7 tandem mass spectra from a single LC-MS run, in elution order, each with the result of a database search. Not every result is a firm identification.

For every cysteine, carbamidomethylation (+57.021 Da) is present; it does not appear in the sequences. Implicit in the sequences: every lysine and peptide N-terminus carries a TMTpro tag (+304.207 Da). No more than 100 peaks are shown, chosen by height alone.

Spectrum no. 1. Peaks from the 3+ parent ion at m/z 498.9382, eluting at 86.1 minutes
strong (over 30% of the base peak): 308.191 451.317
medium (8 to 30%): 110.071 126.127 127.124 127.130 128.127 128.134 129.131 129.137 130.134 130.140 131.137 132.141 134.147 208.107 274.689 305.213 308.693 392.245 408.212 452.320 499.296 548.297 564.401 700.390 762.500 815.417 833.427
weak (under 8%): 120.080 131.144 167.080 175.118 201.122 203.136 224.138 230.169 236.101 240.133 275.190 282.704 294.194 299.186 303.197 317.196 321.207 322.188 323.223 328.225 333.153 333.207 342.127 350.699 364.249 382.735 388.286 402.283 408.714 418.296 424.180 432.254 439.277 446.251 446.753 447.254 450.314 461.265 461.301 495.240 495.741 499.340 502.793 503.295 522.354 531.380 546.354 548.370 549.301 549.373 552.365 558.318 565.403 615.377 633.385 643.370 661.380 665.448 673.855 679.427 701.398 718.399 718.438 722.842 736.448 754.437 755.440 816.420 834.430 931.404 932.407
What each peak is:
- 451.317: y1 +K
- 564.401: y2 +L
- 282.704: y2++
- 679.427: y3 +D
- 495.741: y6++ +GS(ph)S
- 392.245: b1 +S
- 931.404: b6
- 503.295: y7-H3PO4++
- 718.399: b5-H3PO4
- 833.427: b6-H3PO4
- 364.249: a1
- 305.213: intact tag
- 126.127: reporter ion
- 127.124: reporter ion
- 127.130: reporter ion
- 128.127: reporter ion
- 128.134: reporter ion
- 129.131: reporter ion
- 129.137: reporter ion
- 130.134: reporter ion
- 130.140: reporter ion
- 131.137: reporter ion
- 131.144: reporter ion
- 132.141: reporter ion
- 134.147: reporter ion
- 452.320: y1 isotope
- 565.403: y2 isotope
- 834.430: b6-H3PO4 isotope
- 932.407: b6 isotope
Best match: SLGS(ph)SDLK
Assignment confidence: 50%
Other candidates: SLGSS(ph)DLK (45%)
Localization is not certain.

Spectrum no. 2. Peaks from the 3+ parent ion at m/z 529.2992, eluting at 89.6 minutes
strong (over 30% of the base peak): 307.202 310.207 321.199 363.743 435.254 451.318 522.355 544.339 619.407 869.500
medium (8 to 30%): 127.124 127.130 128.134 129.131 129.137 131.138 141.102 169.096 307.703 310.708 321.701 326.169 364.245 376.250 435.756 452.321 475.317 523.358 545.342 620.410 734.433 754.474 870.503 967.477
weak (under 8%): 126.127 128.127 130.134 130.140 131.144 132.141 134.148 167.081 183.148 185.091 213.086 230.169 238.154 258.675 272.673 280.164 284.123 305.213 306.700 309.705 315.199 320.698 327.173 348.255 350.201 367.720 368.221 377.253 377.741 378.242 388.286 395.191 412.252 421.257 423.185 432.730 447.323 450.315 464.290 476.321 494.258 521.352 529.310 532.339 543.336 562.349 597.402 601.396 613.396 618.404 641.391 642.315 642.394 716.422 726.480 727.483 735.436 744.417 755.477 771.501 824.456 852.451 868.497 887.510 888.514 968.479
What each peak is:
- 451.318: y1 +K
- 522.355: y2 +A
- 619.407: y3 +P
- 310.207: y3++
- 734.433: y4 +D
- 367.720: y4++
- 376.250: b1 +A
- 475.317: b2 +V
- 642.315: b3 +S(ph)
- 852.451: b5 +PL
- 967.477: b6 +D
- 601.396: y3-H2O
- 716.422: y4-H2O
- 544.339: b3-H3PO4
- 641.391: b4-H3PO4
- 754.474: b5-H3PO4
- 869.500: b6-H3PO4
- 348.255: a1
- 447.323: a2
- 824.456: a5
- 141.102: internal PA-CO
- 169.096: internal PA
- 185.091: internal DP-CO
- 213.086: internal DP
- 284.123: internal DPA
- 326.169: internal PLD
- 494.258: internal PLDPA
- 305.213: intact tag
- 126.127: reporter ion
- 127.124: reporter ion
- 127.130: reporter ion
- 128.127: reporter ion
- 128.134: reporter ion
- 129.131: reporter ion
- 129.137: reporter ion
- 130.134: reporter ion
- 130.140: reporter ion
- 131.138: reporter ion
- 131.144: reporter ion
- 132.141: reporter ion
- 134.148: reporter ion
- 310.708: y3++ isotope
- 327.173: internal PLD isotope
- 368.221: y4++ isotope
- 377.253: b1 isotope
- 452.321: y1 isotope
- 476.321: b2 isotope
- 523.358: y2 isotope
- 545.342: b3-H3PO4 isotope
- 620.410: y3 isotope
- 642.394: b4-H3PO4 isotope
- 735.436: y4 isotope
- 755.477: b5-H3PO4 isotope
- 870.503: b6-H3PO4 isotope
- 968.479: b6 isotope
Best match: AVS(ph)PLDPAK
Assignment confidence: 99%

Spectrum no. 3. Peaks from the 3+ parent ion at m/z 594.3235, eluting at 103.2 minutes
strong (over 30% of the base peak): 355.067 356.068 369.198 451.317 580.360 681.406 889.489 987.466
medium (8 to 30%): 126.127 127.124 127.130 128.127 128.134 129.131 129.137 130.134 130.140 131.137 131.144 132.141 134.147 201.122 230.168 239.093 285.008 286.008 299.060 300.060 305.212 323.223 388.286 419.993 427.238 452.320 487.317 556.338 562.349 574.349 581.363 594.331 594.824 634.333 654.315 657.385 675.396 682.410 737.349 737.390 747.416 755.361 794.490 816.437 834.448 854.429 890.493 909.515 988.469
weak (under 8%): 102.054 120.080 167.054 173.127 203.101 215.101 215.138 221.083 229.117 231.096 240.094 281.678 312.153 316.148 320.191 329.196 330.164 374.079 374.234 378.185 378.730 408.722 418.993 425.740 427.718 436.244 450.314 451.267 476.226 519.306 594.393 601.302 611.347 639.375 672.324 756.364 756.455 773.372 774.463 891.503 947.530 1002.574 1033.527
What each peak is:
- 451.317: y1 +K
- 580.360: y2 +E
- 681.406: y3 +T
- 794.490: y4 +L
- 909.515: y5 +D
- 672.324: b3 +S(ph)IS
- 773.372: b4 +T
- 987.466: b6 +VD
- 562.349: y2-H2O
- 281.678: y2-H2O++
- 487.317: b2-H3PO4
- 574.349: b3-H3PO4
- 654.315: b3-H2O
- 675.396: b4-H3PO4
- 755.361: b4-H2O
- 774.463: b5-H3PO4
- 854.429: b5-H2O
- 889.489: b6-H3PO4
- 1002.574: b7-H3PO4
- 312.153: internal DLT-H2O
- 316.148: internal TVD
- 330.164: internal DLT
- 102.054: immonium E
- 305.212: intact tag
- 126.127: reporter ion
- 127.124: reporter ion
- 127.130: reporter ion
- 128.127: reporter ion
- 128.134: reporter ion
- 129.131: reporter ion
- 129.137: reporter ion
- 130.134: reporter ion
- 130.140: reporter ion
- 131.137: reporter ion
- 131.144: reporter ion
- 132.141: reporter ion
- 134.147: reporter ion
- 452.320: y1 isotope
- 581.363: y2 isotope
- 682.410: y3 isotope
- 756.364: b4-H2O isotope
- 890.493: b6-H3PO4 isotope
- 891.503: b6-H3PO4 2nd isotope
- 988.469: b6 isotope
Best match: S(ph)ISTVDLTEK
Assignment confidence: 98%

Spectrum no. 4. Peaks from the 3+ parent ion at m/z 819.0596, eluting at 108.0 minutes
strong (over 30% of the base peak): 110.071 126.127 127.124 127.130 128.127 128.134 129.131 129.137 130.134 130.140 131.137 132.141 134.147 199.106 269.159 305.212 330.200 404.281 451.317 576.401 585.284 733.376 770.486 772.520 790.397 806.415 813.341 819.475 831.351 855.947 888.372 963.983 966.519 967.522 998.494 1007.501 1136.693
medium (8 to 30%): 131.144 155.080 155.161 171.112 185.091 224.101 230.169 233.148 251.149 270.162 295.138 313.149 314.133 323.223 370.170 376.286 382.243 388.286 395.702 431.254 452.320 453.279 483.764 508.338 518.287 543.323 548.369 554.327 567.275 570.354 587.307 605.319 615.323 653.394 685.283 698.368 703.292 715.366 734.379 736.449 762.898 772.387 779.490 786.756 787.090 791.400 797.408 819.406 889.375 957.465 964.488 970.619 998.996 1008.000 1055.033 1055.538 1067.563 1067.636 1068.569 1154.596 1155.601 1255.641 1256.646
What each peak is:
- 269.159: y2 +HL
- 382.243: y3 +I
- 453.279: y4 +A
- 554.327: y5 +T
- 653.394: y6 +V
- 966.519: y9 +PTD
- 483.764: y9++
- 1067.563: y10 +T
- 1154.596: y11 +S
- 1255.641: y12 +T
- 703.292: b4
- 831.351: b5 +Q
- 888.372: b6 +G
- 251.149: y2-H2O
- 431.254: b2-H3PO4
- 518.287: b3-H3PO4
- 605.319: b4-H3PO4
- 685.283: b4-H2O
- 733.376: b5-H3PO4
- 813.341: b5-H2O
- 790.397: b6-H3PO4
- 295.138: internal PSQ-H2O
- 313.149: internal PSQ
- 314.133: internal PTD
- 370.170: internal SQGP
- 585.284: internal PTDVTA
- 110.071: immonium H
- 305.212: intact tag
- 126.127: reporter ion
- 127.124: reporter ion
- 127.130: reporter ion
- 128.127: reporter ion
- 128.134: reporter ion
- 129.131: reporter ion
- 129.137: reporter ion
- 130.134: reporter ion
- 130.140: reporter ion
- 131.137: reporter ion
- 131.144: reporter ion
- 132.141: reporter ion
- 134.147: reporter ion
- 270.162: y2 isotope
- 734.379: b5-H3PO4 isotope
- 791.400: b6-H3PO4 isotope
- 889.375: b6 isotope
- 967.522: y9 isotope
- 1068.569: y10 isotope
- 1155.601: y11 isotope
- 1256.646: y12 isotope
Best match: GS(ph)SSQGPSQTSTPTDVTAIHL
Assignment confidence: 85%
Other candidates: GSS(ph)SQGPSQTSTPTDVTAIHL (10%)
Localization is not certain.

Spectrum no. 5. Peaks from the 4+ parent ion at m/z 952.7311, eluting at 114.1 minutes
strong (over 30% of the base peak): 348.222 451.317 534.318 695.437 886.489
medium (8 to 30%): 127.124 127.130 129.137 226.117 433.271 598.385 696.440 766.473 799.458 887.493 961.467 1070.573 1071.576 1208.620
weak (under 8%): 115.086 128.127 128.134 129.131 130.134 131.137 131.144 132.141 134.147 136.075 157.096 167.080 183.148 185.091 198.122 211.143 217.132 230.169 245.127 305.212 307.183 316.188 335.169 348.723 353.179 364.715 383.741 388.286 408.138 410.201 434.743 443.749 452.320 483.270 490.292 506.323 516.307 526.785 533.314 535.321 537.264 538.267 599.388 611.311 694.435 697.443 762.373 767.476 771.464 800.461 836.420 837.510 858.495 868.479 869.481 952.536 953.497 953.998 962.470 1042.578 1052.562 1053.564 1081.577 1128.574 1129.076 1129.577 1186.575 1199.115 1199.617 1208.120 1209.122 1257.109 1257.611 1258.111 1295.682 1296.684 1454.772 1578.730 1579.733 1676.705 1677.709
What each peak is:
- 598.385: b2 +HR
- 799.458: b4 +SN
- 886.489: b5 +S
- 443.749: b5++
- 1295.682: y10-NH3
- 868.479: b5-H2O
- 434.743: b5-H2O++
- 771.464: a4
- 858.495: a5
- 127.124: reporter ion
- 127.130: reporter ion
- 128.127: reporter ion
- 128.134: reporter ion
- 129.131: reporter ion
- 129.137: reporter ion
- 130.134: reporter ion
- 131.137: reporter ion
- 131.144: reporter ion
- 132.141: reporter ion
- 134.147: reporter ion
- 599.388: b2 isotope
- 800.461: b4 isotope
- 869.481: b5-H2O isotope
- 887.493: b5 isotope
- 1296.684: y10-NH3 isotope
Best match: HRSNSFSDEREFSAPSTPTGTLEFAGGDAK selected as M+1
Assignment confidence: 35%

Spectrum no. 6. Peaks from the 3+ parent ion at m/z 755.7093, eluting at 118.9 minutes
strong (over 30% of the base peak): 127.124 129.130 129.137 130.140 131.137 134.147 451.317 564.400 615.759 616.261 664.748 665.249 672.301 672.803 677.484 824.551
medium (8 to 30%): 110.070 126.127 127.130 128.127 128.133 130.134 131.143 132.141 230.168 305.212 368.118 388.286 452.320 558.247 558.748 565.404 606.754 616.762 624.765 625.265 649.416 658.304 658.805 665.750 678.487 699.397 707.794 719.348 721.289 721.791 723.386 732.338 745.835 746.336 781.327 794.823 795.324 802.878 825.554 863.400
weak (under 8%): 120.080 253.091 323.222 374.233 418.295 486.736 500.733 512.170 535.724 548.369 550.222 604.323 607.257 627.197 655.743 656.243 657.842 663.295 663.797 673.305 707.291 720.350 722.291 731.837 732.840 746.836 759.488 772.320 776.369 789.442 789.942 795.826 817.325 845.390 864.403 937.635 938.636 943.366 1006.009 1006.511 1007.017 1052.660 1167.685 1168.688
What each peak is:
- 451.317: y1 +K
- 564.400: y2 +I
- 677.484: y3 +L
- 824.551: y4 +F
- 937.635: y5 +L
- 1052.660: y6 +D
- 1167.685: y7 +D
- 817.325: b4
- 664.748: b9++
- 721.289: b10++ +L
- 794.823: b11++ +F
- 604.323: b3-H3PO4
- 719.348: b4-H3PO4
- 776.369: b5-H3PO4
- 863.400: b6-H3PO4
- 943.366: b6-H2O
- 500.733: b7-H3PO4++
- 558.247: b8-H3PO4++
- 615.759: b9-H3PO4++
- 655.743: b9-H2O++
- 672.301: b10-H3PO4++
- 745.835: b11-H3PO4++
- 253.091: internal HD
- 368.118: internal HDD
- 110.070: immonium H
- 120.080: immonium F
- 305.212: intact tag
- 126.127: reporter ion
- 127.124: reporter ion
- 127.130: reporter ion
- 128.127: reporter ion
- 128.133: reporter ion
- 129.130: reporter ion
- 129.137: reporter ion
- 130.134: reporter ion
- 130.140: reporter ion
- 131.137: reporter ion
- 131.143: reporter ion
- 132.141: reporter ion
- 134.147: reporter ion
- 452.320: y1 isotope
- 558.748: b8-H3PO4++ isotope
- 565.404: y2 isotope
- 616.261: b9-H3PO4++ isotope
- 616.762: b9-H3PO4++ 2nd isotope
- 656.243: b9-H2O++ isotope
- 665.249: b9++ isotope
- 665.750: b9++ 2nd isotope
- 672.803: b10-H3PO4++ isotope
- 673.305: b10-H3PO4++ 2nd isotope
- 678.487: y3 isotope
- 720.350: b4-H3PO4 isotope
- 721.791: b10++ isotope
- 722.291: b10++ 2nd isotope
- 746.336: b11-H3PO4++ isotope
- 746.836: b11-H3PO4++ 2nd isotope
- 795.324: b11++ isotope
- 795.826: b11++ 2nd isotope
- 825.554: y4 isotope
- 864.403: b6-H3PO4 isotope
- 1168.688: y7 isotope
Best match: S(ph)TEDGSHDDLFLIK
Assignment confidence: 95%

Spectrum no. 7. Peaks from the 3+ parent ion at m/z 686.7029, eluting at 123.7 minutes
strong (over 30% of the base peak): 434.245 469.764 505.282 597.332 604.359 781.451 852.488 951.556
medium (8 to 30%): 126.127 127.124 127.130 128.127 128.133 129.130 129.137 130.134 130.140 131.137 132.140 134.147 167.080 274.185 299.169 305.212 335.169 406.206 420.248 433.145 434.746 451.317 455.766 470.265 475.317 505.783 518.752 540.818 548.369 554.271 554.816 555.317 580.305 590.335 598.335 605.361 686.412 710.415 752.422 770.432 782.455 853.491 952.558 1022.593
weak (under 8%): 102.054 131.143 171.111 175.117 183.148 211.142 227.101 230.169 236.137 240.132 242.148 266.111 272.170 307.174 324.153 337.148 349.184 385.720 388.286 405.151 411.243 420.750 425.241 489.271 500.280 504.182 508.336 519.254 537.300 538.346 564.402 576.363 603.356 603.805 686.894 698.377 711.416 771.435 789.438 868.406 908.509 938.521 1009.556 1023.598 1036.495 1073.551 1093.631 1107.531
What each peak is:
- 175.117: y1 +R
- 274.185: y2 +V
- 500.280: y4 +PE
- 597.332: y5 +P
- 299.169: y5++
- 710.415: y6 +L
- 781.451: y7 +A
- 852.488: y8 +A
- 951.556: y9 +V
- 1022.593: y10 +A
- 1093.631: y11 +A
- 475.317: b2 +GL
- 604.359: b3 +E
- 868.406: b5 +PS(ph)
- 1036.495: b7 +PA
- 1107.531: b8 +A
- 580.305: y5-NH3
- 770.432: b5-H3PO4
- 938.521: b7-H3PO4
- 1009.556: b8-H3PO4
- 576.363: a3
- 171.111: internal AV
- 183.148: internal LP-CO
- 211.142: internal LP
- 227.101: internal EP
- 240.132: internal PAA
- 242.148: internal AAV
- 324.153: internal PPE
- 433.145: internal PS(ph)PA
- 504.182: internal PS(ph)PAA
- 102.054: immonium E
- 305.212: intact tag
- 126.127: reporter ion
- 127.124: reporter ion
- 127.130: reporter ion
- 128.127: reporter ion
- 128.133: reporter ion
- 129.130: reporter ion
- 129.137: reporter ion
- 130.134: reporter ion
- 130.140: reporter ion
- 131.137: reporter ion
- 131.143: reporter ion
- 132.140: reporter ion
- 134.147: reporter ion
- 598.335: y5 isotope
- 605.361: b3 isotope
- 711.416: y6 isotope
- 771.435: b5-H3PO4 isotope
- 782.455: y7 isotope
- 853.491: y8 isotope
- 952.558: y9 isotope
- 1023.598: y10 isotope
Best match: GLEPS(ph)PAAVAALPPEVR
Assignment confidence: 98%

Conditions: Phosphoproteomics runs (pSer/pThr/pTyr) of TMT-labelled multiplexed samples, acquired in several TMT batches, each fractionated before LC-MS. TMT-labelled peptides enriched for phosphopeptides (pS/pT/pY), fractionated, analysed by LC-MS with a 180 min gradient. Conditions of this sample: fraction: 6. Proteolytic enzyme: trypsin. These are HCD spectra.